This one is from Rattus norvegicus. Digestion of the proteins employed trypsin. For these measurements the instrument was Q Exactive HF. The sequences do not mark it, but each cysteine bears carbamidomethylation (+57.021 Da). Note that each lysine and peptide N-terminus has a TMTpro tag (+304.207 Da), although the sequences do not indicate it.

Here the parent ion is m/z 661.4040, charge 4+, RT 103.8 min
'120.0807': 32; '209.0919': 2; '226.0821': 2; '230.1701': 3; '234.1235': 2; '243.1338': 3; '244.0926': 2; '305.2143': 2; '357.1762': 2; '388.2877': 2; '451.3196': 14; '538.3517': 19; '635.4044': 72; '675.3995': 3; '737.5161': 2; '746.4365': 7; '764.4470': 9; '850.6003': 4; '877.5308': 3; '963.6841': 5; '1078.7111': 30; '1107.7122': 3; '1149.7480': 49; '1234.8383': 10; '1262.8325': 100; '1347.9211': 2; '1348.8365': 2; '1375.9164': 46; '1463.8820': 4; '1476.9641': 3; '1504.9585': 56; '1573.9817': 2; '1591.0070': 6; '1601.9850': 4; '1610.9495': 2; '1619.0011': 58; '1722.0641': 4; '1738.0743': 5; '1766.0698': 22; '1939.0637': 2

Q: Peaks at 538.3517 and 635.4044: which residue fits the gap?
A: The match is proline (P): gap 97.0527, residue mass 97.0528.

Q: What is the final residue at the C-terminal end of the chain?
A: K, lysine.

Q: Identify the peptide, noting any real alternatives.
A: KLIDALIENFLEPSK 0.99

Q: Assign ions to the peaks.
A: Imm-F at 120.0807; int(EN-H2O) at 226.0821; int(IE) at 243.1338; int(EN) at 244.0926; cleaved tag at 305.2143; int(IEN) at 357.1762; y1 at 451.3196; y2 at 538.3517; y3 at 635.4044; b1 at 737.5161; y4-H2O at 746.4365; y4 at 764.4470; b2 at 850.6003; y5 at 877.5308; b3 at 963.6841; b4 at 1078.7111; b5 at 1149.7480; a6 at 1234.8383; b6 at 1262.8325; a7 at 1347.9211; b7 at 1375.9164; a8 at 1476.9641; b8 at 1504.9585; a9 at 1591.0070; b9-NH3 at 1601.9850; b9 at 1619.0011; a10 at 1738.0743; b10 at 1766.0698

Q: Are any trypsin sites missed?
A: The enzyme failed to cut after K1, giving a count of 1.

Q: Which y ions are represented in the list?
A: y1, y2, y3, y4 and y5.

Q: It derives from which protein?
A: RCG40012, isoform CRA_a (Pgm2l1, A6I6M0), residues 599 to 613 (other genes whose proteins hold it: 1).